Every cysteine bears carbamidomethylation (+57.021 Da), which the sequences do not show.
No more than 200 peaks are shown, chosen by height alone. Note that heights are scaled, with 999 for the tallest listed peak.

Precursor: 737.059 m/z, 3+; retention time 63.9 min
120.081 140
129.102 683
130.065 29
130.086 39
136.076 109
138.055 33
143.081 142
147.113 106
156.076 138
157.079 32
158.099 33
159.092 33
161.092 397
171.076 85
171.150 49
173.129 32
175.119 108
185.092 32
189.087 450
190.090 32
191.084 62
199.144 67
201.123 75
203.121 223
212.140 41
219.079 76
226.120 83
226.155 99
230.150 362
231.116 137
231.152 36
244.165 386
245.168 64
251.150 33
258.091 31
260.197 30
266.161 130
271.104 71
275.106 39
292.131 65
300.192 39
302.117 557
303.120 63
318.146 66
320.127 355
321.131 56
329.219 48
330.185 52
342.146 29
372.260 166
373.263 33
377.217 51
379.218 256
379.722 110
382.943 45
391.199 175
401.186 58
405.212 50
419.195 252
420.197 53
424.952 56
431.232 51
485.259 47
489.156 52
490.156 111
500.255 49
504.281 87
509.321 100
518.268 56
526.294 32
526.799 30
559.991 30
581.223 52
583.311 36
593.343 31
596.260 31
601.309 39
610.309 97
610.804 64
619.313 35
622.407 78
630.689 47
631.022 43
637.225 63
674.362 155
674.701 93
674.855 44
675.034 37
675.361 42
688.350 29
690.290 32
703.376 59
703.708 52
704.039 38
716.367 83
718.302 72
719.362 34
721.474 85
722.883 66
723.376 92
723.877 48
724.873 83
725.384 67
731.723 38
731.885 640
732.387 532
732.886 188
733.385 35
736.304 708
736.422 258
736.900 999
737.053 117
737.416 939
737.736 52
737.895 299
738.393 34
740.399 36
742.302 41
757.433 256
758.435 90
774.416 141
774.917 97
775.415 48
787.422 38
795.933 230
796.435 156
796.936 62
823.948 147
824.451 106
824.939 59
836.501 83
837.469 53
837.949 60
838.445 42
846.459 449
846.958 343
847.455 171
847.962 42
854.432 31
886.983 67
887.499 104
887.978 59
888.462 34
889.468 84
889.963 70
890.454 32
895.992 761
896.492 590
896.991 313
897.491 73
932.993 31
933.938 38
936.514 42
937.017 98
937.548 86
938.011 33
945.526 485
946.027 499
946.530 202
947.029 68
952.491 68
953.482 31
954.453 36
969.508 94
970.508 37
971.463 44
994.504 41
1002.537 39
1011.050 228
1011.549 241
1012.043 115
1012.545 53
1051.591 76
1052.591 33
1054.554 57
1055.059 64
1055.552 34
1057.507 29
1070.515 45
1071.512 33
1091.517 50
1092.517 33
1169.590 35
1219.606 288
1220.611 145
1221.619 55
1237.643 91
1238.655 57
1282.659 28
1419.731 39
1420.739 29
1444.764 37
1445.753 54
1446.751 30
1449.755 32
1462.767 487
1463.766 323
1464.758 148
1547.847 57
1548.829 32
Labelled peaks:
147.113 y1+
244.165 y2+
372.260 y3+
509.321 y4+
622.407 y5+
721.474 y6+
836.501 y7+
937.548 y8+
1051.591 y9+
526.294 y9++
1237.643 y11+
1462.767 y13+
731.885 y13++
795.933 y14++
846.459 y15++
895.992 y16++
945.526 y17++
630.689 y17+++
1011.050 y18++
1054.554 y19++
703.376 y19+++
189.087 b2+
320.127 b3+
419.195 b4+
518.268 b5+
619.313 b6+
129.102 y1-H2O+
130.086 y1-NH3+
226.155 y2-H2O+
674.362 y12-H2O++
674.855 y12-NH3++
1444.764 y13-H2O+
1445.753 y13-NH3+
722.883 y13-H2O++
723.376 y13-NH3++
787.422 y14-NH3++
837.949 y15-NH3++
886.983 y16-H2O++
936.514 y17-H2O++
937.017 y17-NH3++
1002.537 y18-NH3++
171.076 b2-H2O+
302.117 b3-H2O+
401.186 b4-H2O+
500.255 b5-H2O+
161.092 a2+
292.131 a3+
391.199 a4+
171.150 internal VV-CO
173.129 internal VT-CO
191.084 internal SM-CO
199.144 internal VV
201.123 internal VT
203.121 internal MV-CO
212.140 internal TK-H2O
219.079 internal SM
226.120 internal PQ
230.150 internal TK
231.116 internal MV
251.150 internal LH
266.161 internal HK
300.192 internal VVT
318.146 internal SMV
329.219 internal VTK
330.185 internal MVV
431.232 internal MVVT
190.090 b2+ iso1
231.152 internal TK iso1
245.168 y2+ iso1
303.120 b3-H2O+ iso1
321.131 b3+ iso1
373.263 y3+ iso1
420.197 b4+ iso1
526.799 y9++ iso1
631.022 y17+++ iso1
675.361 y12-NH3++ iso1
703.708 y19+++ iso1
704.039 y19+++ iso2
723.877 y13-NH3++ iso1
732.387 y13++ iso1
732.886 y13++ iso2
733.385 y13++ iso3
796.435 y14++ iso1
796.936 y14++ iso2
838.445 y15-NH3++ iso1
846.958 y15++ iso1
847.455 y15++ iso2
847.962 y15++ iso3
896.492 y16++ iso1
896.991 y16++ iso2
897.491 y16++ iso3
946.027 y17++ iso1
946.530 y17++ iso2
947.029 y17++ iso3
1011.549 y18++ iso1
1012.043 y18++ iso2
1012.545 y18++ iso3
1052.591 y9+ iso1
1055.059 y19++ iso1
1055.552 y19++ iso2
1238.655 y11+ iso1
1446.751 y13-NH3+ iso1
1463.766 y13+ iso1
1464.758 y13+ iso2
Likeliest peptide: TSMVVTKPQGENTDVLHKPK - secure
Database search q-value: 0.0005; Protein match: Inter-alpha-trypsin inhibitor heavy chain 3b, tandem duplicate 1 (LOC127372346, A0A8P4KPX1); Residues whose order the peaks leave open: P8-Q9, G10-E11

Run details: Organism(s): Dicentrarchus labrax. Recorded for this sample: material: blood serum. The sample was digested using trypsin. These spectra were measured on Orbitrap Exploris 480.